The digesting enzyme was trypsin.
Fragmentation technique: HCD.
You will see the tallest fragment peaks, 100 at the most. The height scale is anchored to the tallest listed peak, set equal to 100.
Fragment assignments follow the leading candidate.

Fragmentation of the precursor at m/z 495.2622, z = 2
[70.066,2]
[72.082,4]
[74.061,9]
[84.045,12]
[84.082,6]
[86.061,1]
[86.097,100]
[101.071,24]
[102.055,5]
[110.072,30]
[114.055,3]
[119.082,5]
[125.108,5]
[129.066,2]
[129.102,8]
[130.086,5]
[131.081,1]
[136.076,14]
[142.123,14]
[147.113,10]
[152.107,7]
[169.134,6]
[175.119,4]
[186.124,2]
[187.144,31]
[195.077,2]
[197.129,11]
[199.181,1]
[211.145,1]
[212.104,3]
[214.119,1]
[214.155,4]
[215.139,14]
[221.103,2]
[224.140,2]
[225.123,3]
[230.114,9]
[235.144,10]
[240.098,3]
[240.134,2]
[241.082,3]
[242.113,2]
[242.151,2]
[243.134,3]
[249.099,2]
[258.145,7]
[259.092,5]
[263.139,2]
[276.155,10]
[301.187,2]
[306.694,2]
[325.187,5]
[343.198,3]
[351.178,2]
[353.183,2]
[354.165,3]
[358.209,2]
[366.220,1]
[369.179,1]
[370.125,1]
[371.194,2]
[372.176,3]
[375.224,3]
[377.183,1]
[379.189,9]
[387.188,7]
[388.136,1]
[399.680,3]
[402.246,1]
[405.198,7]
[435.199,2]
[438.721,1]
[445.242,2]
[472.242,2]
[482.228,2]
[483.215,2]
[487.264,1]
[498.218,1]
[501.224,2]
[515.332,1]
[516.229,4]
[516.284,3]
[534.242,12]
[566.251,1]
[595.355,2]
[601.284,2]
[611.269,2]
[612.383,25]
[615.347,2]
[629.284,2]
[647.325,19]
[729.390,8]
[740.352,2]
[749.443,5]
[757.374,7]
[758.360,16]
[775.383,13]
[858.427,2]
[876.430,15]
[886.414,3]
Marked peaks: y(1) +K 147.113 | y(2) +E 276.155 | y(3) +E 405.198 | y(4) +E 534.242 | y(5) +L 647.325 | y(6) +Q 775.383 | y(7) +T 876.430 | y(7)++ 438.721 | b(2) +LT 215.139 | b(3) +Q 343.198 | y(1)-H2O 129.102 | y(1)-NH3 130.086 | y(2)-H2O 258.145 | y(3)-H2O 387.188 | y(4)-H2O 516.229 | y(6)-H2O 757.374 | y(6)-NH3 758.360 | y(6)-H2O++ 379.189 | y(7)-H2O 858.427 | b(2)-H2O 197.129 | b(3)-H2O 325.187 | a(2) 187.144 | internal TQ-H2O 212.104 | internal QL-CO 214.155 | internal LE-H2O 225.123 | internal TQ 230.114 | internal EE-H2O 241.082 | internal QL 242.151 | internal LE 243.134 | internal EE 259.092 | internal QLE-H2O 353.183 | internal LEE-H2O 354.165 | internal EEE-H2O 370.125 | internal QLE 371.194 | internal LEE 372.176 | internal EEE 388.136 | internal TQLE 472.242 | imm T 74.061 | imm E-H2O 84.045 | imm K-NH3 84.082 | imm L/I 86.097 | imm Q 101.071 | imm E 102.055
Assignment: LTQLEEEK - 0.99
Mods: none; Molecular formula: C42H72N10O17; Intensity explained: 65%; Neutral mass: 988.510 Da; Order taken from the database: none